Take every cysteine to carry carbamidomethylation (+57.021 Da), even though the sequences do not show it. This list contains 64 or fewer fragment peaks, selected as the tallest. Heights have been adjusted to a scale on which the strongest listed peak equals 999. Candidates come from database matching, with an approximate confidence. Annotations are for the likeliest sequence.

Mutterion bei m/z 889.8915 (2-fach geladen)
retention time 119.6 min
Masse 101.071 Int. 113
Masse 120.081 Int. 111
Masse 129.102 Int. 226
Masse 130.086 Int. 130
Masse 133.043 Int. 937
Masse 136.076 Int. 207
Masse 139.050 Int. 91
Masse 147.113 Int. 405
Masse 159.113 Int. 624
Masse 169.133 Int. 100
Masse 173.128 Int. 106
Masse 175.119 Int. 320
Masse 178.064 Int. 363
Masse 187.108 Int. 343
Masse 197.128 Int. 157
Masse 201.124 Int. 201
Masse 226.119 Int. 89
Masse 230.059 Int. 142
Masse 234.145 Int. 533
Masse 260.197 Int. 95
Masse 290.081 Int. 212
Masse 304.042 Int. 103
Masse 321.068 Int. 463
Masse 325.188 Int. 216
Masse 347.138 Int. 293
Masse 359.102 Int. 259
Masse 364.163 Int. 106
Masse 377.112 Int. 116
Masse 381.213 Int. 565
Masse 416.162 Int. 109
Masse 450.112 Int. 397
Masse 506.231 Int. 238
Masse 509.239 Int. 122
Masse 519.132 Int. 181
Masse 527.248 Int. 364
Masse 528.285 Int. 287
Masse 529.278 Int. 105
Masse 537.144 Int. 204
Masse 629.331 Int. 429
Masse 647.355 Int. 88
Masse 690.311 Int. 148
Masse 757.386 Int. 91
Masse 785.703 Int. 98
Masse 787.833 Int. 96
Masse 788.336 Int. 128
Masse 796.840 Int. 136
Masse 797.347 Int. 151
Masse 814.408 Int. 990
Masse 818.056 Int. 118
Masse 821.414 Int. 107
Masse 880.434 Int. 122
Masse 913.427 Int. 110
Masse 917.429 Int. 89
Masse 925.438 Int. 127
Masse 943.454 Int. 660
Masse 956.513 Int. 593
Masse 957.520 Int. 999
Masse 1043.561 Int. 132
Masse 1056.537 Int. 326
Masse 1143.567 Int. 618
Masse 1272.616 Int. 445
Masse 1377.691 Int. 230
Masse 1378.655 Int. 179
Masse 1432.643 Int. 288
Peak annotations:
814.408 → y7
133.043 → imm. C(cam)
943.454 → y8
159.113 → a2
1143.567 → y10
381.213 → y3
234.145 → y2
321.068 → int. CC
1272.616 → y11
629.331 → y5
147.113 → y1
450.112 → int. CCE
187.108 → b2
1056.537 → y9
347.138 → b3
1432.643 → y12
528.285 → y4
359.102 → int. CES-H2O
129.102 → y1-H2O
290.081 → int. CE
537.144 → int. CCES
201.124 → int. SL
797.347 → y13++ isotope
796.840 → y13++
130.086 → y1-NH3
788.336 → y13-H2O++ isotope
925.438 → y8-H2O
377.112 → int. CES
101.071 → imm. Q
120.081 → imm. F
173.128 → int. SL-CO
787.833 → y13-H2O++
757.386 → y6
Peptide: SVCCESLEGQTFFSK
ID confidence: 0.99
PTMs: only the fixed ones | Elemental formula: C75H115N19O27S2 | Theoretical neutral mass: 1777.7651 Da | Matched intensity: 64% | Bonds covered: 13 of 14 | Taxon: Homo sapiens | Measured neutral mass: 1777.768 Da

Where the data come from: Sampled organism(s): Homo sapiens. Sample conditions: material: colorectal tissue, microdissected cells (FFPE); clinical group: adenoma. Ions fragmented via HCD.